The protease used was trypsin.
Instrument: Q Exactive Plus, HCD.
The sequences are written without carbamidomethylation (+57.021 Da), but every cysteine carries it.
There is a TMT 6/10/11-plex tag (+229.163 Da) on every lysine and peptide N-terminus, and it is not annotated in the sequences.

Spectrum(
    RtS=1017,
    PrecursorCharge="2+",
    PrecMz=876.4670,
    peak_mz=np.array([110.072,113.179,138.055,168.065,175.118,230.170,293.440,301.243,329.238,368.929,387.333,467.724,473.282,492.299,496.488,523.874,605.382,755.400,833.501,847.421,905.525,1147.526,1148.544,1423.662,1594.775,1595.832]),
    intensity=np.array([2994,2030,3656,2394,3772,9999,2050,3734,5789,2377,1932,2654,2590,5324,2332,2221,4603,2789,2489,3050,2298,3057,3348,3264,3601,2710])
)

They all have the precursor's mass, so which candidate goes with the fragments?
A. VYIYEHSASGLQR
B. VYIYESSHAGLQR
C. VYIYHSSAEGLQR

Option C. Count the b and y ions that match: 5 for A, 5 for B and 7 for C.

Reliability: 99%
Ions assigned:
175.118,y1
473.282,y4
847.421,y8
329.238,b1
492.299,b2
605.382,b3
905.525,b5
301.243,a1
110.072,immonium H
230.170,whole tag